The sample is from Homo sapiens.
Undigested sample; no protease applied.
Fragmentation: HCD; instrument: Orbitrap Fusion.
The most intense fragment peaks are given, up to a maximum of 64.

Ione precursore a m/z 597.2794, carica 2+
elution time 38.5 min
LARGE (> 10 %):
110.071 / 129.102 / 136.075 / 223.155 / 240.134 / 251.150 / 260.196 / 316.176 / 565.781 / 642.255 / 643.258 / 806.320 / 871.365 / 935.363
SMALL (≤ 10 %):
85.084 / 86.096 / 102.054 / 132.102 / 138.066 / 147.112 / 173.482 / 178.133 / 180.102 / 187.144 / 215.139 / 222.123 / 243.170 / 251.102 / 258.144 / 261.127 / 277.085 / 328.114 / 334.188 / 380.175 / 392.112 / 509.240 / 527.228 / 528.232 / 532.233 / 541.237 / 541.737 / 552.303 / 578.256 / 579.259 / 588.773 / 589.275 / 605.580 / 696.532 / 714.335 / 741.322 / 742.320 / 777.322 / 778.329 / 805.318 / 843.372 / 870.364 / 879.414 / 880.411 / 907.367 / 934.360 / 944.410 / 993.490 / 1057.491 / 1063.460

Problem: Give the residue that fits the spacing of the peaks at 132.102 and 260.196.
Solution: A residue mass of 128.095, that of lysine (K), matches the observed gap of 128.094.

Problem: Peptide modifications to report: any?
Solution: Yes. Modification list: oxidation on M3.

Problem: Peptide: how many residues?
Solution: Residue count: 9.

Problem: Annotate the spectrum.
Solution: y1 (132.102); y2 (260.196); y4 (552.303); b2 (251.150); b4 (527.228); b5 (642.255); b6 (805.318); b7 (934.360); y2-NH3 (243.170); y7-CH4SO (879.414); b3-CH4SO (334.188); b3-H2O (380.175); b5-CH4SO (578.256); b6-CH4SO (741.322); b7-CH4SO (870.364); a2 (223.155); a6 (777.322); internal M[Oxidation]ED (392.112); imm L/I (86.096); imm E (102.054); imm H (110.071); imm Y (136.075)

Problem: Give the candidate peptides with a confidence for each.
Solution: HLM[Oxidation]EDYEKL
Chance of being right: 99%

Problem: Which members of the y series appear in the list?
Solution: y1, y2 and y4.